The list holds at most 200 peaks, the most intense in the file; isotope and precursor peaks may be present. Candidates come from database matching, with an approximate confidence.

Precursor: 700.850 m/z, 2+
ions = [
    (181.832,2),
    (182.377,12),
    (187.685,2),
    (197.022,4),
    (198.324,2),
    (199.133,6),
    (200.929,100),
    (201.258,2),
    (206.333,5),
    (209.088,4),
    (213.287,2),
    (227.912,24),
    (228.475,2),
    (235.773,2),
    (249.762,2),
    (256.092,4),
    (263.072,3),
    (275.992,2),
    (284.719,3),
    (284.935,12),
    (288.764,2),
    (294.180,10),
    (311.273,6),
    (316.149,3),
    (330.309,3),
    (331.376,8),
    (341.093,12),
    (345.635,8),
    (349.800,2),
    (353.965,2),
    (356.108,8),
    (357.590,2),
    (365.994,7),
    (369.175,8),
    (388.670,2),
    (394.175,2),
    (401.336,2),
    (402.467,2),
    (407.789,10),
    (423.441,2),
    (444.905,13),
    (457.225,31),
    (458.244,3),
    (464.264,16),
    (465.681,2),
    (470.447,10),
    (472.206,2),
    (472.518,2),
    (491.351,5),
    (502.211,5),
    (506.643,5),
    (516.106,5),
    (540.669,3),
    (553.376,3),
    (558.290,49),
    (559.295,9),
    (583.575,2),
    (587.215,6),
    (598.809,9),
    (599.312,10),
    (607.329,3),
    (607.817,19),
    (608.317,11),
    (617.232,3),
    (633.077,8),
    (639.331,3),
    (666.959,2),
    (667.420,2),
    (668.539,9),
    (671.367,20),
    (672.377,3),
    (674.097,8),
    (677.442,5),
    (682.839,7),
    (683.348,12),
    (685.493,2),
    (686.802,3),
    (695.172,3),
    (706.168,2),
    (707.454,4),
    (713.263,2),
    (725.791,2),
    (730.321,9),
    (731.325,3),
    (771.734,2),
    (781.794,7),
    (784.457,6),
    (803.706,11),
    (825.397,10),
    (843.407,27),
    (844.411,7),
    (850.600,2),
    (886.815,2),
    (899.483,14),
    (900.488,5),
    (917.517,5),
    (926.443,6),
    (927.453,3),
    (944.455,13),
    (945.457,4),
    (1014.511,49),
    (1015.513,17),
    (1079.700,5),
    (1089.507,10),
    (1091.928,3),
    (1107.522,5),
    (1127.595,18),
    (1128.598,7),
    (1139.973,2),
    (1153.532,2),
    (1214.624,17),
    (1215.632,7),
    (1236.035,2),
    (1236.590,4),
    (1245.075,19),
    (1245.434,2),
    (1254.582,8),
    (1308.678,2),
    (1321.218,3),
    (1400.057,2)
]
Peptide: DASLDDLLTYFK - secure, 99%
Calculated mass: 1399.6871 Da
Matched intensity: 46%
Bond coverage: 10 of 11
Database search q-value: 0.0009
From protein: La protein homolog (A0A8R1WIK7)
Measured neutral mass: 1399.685 Da
Fragment ions: 558.290 y4 | 1014.511 y8 | 457.225 int LDDL | 843.407 b8 | 671.367 y5 | 607.817 y10++ | 1127.595 y9 | 1015.513 y8 13C | 1214.624 y10 | 899.483 y7 | 944.455 b9 | 608.317 y10++ 13C | 1089.507 b10-H2O | 825.397 b8-H2O | 294.180 y2 | 599.312 y10-H2O++ 13C | 559.295 y4 13C | 730.321 b7 | 598.809 y10-H2O++ | 369.175 b4-H2O | 1254.582 b11 | 844.411 b8 13C | 1215.632 y10 13C | 1128.598 y9 13C | 926.443 b9-H2O | 784.457 y6 | 502.211 b5 | 900.488 y7 13C | 1107.522 b10 | 256.092 b3-H2O | 945.457 b9 13C | 316.149 int SLD | 617.232 b6 | 927.453 b9-H2O 13C | 731.325 b7 13C

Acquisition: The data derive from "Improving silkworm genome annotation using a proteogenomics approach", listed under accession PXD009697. organism=Bombyx mori. Enzymatic digestion was performed using trypsin. Acquisition was done on LTQ Orbitrap.